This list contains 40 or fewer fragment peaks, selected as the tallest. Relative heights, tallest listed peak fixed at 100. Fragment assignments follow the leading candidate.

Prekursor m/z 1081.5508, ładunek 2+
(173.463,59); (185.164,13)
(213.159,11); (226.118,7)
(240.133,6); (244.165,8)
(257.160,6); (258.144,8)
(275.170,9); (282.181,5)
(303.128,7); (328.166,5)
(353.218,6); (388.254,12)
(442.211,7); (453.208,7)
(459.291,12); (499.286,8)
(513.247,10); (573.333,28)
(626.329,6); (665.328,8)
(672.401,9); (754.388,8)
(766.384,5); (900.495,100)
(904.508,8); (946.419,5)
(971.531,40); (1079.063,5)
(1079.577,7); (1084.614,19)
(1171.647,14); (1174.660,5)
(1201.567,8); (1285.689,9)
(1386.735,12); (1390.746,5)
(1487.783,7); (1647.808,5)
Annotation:
- 275.170: y2+ +QK
- 388.254: y3+ +L
- 459.291: y4+ +A
- 573.333: y5+ +N
- 672.401: y6+ +V
- 900.495: y8+ +PM
- 971.531: y9+ +A
- 1084.614: y10+ +L
- 1171.647: y11+ +S
- 1285.689: y12+ +N
- 1386.735: y13+ +T
- 1487.783: y14+ +T
- 1647.808: y15+ +C(cam)
- 213.159: b2+ +IV
- 257.160: y2-H2O+
- 258.144: y2-NH3+
- 282.181: b3-H2O+
- 353.218: b4-H2O+
- 185.164: a2+
- 303.128: internal-TNS
- 328.166: internal-PMV
- 442.211: internal-PMVN
- 513.247: internal-PMVNA
- 626.329: internal-PMVNAL
Suggested sequence: IVSAGSC(cam)TTNSLAPMVNALQK
Certainty: firm
Modified residues: carbamidomethylation on C7
Elemental formula: C90H156N26O31S2
Theoretical neutral mass: 2161.0871 Da
Mass error: -0.0 ppm
Explained intensity: 69%
Backbone bonds with an ion: 14 of 20
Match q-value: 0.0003
Order not shown by the fragments: I1-V2, S3-S6, P14-M15, Q20-K21

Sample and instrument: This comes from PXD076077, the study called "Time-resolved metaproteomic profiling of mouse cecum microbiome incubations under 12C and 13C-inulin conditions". Protease for the digest: trypsin. Spectra from Orbitrap Fusion, fragmentation method HCD.